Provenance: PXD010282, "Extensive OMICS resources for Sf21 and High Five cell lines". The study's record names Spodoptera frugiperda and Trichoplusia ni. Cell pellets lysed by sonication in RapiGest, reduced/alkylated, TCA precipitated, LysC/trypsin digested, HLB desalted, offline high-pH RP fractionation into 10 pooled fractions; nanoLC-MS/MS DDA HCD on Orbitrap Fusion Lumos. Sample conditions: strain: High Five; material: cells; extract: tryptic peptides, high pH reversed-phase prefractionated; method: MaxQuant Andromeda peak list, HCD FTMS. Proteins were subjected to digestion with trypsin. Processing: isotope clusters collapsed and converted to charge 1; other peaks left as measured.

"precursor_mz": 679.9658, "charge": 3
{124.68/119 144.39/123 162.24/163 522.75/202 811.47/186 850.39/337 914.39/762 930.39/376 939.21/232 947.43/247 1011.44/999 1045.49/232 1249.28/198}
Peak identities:
y7 914.39
y8 1011.44
b9 930.39
y7-CH4SO 850.39
Candidate peptides:
* MPNISEGSNPPPEC[+57.0215]PM[+15.9949]HK, 0.60
* something unlisted, 0.40
Precursor neutral mass: 2036.876 Da